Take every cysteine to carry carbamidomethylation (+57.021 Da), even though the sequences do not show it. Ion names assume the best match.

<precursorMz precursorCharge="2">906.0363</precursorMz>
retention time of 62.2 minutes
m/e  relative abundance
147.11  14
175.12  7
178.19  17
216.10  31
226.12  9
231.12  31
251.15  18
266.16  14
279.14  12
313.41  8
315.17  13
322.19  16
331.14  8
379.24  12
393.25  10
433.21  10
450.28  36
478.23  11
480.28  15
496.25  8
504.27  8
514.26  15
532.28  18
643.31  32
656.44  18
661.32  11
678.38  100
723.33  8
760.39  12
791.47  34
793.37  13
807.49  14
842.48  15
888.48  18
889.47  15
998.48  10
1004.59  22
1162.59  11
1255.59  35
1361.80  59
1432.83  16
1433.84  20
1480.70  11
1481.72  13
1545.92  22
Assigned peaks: y1+ = 147.11, y6+ = 656.44, y9+ = 1004.59, y12+ = 1361.80, y13+ = 1432.83, y14+ = 1545.92, b2+ = 266.16, b3+ = 379.24, b4+ = 450.28, b7+ = 807.49, int HLA = 322.19, y13+ isotope = 1433.84
Peptide candidates:
1. KHLAPFLPNHPVISLK (90%)
Modified residues: none; Monoisotopic mass: 1810.0618 Da; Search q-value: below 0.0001; Source protein: Glycine dehydrogenase (decarboxylating), mitochondrial (GLDC, P23378); Organism: Homo sapiens; Order taken from the database: K1-H2, P5-L7, P8-H10, P11-L15

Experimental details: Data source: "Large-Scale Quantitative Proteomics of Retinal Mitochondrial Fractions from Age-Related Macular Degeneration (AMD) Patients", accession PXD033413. The sample was sourced from Homo sapiens. Recorded for this sample: material: retinal pigment epithelium, organelle-enriched fraction; clinical group: early AMD (Minnesota Grading System stage 2). Digestion was done with trypsin. The mass spectrometer used for acquisition was Orbitrap Fusion Lumos.